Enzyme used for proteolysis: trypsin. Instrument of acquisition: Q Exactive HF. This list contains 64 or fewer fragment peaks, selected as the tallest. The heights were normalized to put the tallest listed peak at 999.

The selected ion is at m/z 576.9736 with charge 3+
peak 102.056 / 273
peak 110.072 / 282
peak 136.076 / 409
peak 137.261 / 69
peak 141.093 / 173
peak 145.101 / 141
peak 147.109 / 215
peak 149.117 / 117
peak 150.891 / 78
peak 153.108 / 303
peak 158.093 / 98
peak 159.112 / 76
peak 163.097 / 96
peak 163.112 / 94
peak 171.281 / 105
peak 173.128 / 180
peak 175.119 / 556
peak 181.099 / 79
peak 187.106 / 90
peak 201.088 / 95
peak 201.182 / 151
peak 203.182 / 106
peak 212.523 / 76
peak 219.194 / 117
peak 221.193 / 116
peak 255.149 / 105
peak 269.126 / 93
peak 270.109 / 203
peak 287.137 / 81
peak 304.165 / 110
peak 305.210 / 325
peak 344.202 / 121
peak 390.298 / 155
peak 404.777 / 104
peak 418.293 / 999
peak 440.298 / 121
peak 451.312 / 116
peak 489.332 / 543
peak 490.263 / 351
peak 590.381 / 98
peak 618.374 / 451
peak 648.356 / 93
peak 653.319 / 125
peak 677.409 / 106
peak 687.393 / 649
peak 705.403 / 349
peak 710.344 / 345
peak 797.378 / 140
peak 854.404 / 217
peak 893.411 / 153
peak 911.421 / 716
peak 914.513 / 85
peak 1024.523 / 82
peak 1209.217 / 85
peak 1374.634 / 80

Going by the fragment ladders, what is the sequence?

The 3+ precursor ion, m/z 576.9736, has neutral mass 1727.899 Da.

Beginning at water plus a proton (19.018), read the y ions from the C-terminus:
y1 175.119: +156.101 = R
y2 304.165: +129.046 = E
y ion 490.263: +186.098 = possibly W, or S + V (order not shown)
y ion 653.319: +163.056 = Y
y ion 710.344: +57.025 = G
y ion 797.378: +87.034 = S
y ion 854.404: +57.026 = G
y ion 911.421: +57.017 = G
y ion 1024.523: +113.102 = L/I
Last y ion to MH+: 704.38 = a gap (residues unknown)

The b-ion series, read from the N-terminus, with a start of 1.007 (one proton):
b1 418.293: +417.286 = L/I with the terminal +304.21
b2 489.332: +71.039 = A
b3 618.374: +129.042 = E
b4 705.403: +87.029 = S

The steps fix [iTRAQ8plex]-LAESLGGSGY(186.098 Da)ER, where a mass stands for residues that they leave open. Leu and Ile weigh the same, so both are written L.

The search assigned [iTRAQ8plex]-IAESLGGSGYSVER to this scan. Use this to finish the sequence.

SV accounts for the 186.098 gap (calc. 186.100).
Total: 1727.900 Da calculated, 1727.899 Da from the precursor.

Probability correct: 99%
Peak labels:
Imm-E	102.056
Imm-Y	136.076
y1-NH3	158.093
internal-SV-CO	159.112
y1	175.119
internal-SV	187.106
internal-AE	201.088
y2-NH3	287.137
y2	304.165
intact tag	305.210
a1	390.298
b1	418.293
b2	489.332
y4	490.263
a3	590.381
b3	618.374
y5	653.319
a4	677.409
b4-H2O	687.393
b4	705.403
y6	710.344
y7	797.378
y8	854.404
y9-H2O	893.411
y9	911.421
b7-H2O	914.513
y10	1024.523